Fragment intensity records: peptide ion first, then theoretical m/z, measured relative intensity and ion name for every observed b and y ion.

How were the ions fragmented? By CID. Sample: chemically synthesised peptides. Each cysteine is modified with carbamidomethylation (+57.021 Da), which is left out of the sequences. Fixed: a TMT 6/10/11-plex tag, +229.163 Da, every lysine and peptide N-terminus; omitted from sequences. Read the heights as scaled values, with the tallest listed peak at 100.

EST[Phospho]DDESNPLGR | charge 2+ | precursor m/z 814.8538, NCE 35
[232.140,1][y2+] [345.224,4][y3+] [359.213,22][b1+] [386.701,2][y7++] [442.277,31][y4+] [444.215,5][y8++]
[446.245,9][b2+] [501.728,5][y9++] [556.320,16][y5+] [592.235,3][y10++] [627.259,30][b3+] [635.751,4][y11++]
[643.352,55][y6+] [742.286,57][b4+] [772.395,100][y7+] [857.313,51][b5+] [887.422,86][y8+] [986.355,20][b6+]
[1002.449,97][y9+] [1073.387,5][b7+] [1187.430,19][b8+] [1270.495,11][y11+] [1284.483,3][b9+] [1397.567,5][b10+]
[1454.589,15][b11+]

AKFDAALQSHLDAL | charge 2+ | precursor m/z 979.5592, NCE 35
[568.309,4][y5+] [588.363,4][b7++] [652.392,14][b8++] [655.341,5][y6+] [658.465,4][b2+] [695.908,20][b9++]
[764.438,41][b10++] [783.400,3][y7+] [805.534,4][b3+] [820.980,38][b11++] [829.459,3][y13++] [878.493,100][b12++]
[896.484,4][y8+] [914.012,85][b13++] [920.561,41][b4+] [967.521,1][y9+] [991.598,4][b5+] [1038.558,14][y10+]
[1062.635,11][b6+] [1153.585,1][y11+] [1175.719,14][b7+] [1300.653,2][y12+] [1303.777,20][b8+] [1390.809,9][b9+]

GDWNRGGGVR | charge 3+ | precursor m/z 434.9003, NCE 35
[175.119,12][y1+] [287.192,2][b1+] [301.180,3][y6++] [331.209,3][y3+] [358.202,2][y7++] [388.230,7][y4+]
[402.219,90][b2+] [445.252,23][y5+] [451.241,100][y8++] [458.235,2][b6++] [486.746,2][b7++] [508.755,1][y9++]
[515.257,20][b8++] [564.791,37][b9++] [588.298,7][b3+] [702.341,3][b4+]